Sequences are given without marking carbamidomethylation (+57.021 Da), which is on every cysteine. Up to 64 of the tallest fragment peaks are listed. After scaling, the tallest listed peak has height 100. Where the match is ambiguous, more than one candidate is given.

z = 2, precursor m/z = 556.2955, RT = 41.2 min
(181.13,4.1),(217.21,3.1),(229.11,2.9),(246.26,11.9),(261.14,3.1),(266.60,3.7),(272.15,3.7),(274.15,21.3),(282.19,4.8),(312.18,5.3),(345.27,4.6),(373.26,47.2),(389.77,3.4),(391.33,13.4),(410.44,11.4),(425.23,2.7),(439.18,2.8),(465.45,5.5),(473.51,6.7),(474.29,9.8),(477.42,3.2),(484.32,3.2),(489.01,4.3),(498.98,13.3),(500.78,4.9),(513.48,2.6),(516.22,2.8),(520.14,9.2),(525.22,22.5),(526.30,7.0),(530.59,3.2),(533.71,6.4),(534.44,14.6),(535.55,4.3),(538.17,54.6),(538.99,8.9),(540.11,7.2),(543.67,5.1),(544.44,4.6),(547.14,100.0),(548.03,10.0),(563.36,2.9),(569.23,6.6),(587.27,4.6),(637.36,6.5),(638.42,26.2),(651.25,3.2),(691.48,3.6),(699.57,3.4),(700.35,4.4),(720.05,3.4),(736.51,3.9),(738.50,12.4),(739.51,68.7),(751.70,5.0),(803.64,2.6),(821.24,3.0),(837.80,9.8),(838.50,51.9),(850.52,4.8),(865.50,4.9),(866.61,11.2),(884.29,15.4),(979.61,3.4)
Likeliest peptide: CLVTLDTQR[Label:13C(6)]
Est. probability: 99%
Modified residues: a heavy SILAC label on R9 | Theoretical neutral mass: 1110.5799 Da | Precursor mass error: -3.1 ppm | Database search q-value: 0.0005 | Residues the ladder does not order: C1-L2, T7-Q8
What each peak is: 181.13 [y1]; 246.26 [a2]; 274.15 [b2]; 345.27 [a3]; 373.26 [b3]; 410.44 [y3]; 474.29 [b4]; 525.22 [y4]; 526.30 [y4 iso1]; 547.14 [parent-H2O++]; 638.42 [y5]; 739.51 [y6]; 838.50 [y7]

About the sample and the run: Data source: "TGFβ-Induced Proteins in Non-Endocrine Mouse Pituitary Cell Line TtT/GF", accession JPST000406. Biological source: Mus musculus. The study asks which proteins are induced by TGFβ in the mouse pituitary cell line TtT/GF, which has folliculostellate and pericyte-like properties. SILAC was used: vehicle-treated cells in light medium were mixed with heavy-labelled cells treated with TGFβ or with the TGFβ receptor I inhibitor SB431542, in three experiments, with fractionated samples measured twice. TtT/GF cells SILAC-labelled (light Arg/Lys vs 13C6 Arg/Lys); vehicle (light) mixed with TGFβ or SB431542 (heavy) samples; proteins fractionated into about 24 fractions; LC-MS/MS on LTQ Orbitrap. The protease used was trypsin. The data come from LTQ Orbitrap. Fragment m/z values are accurate only to about 0.5.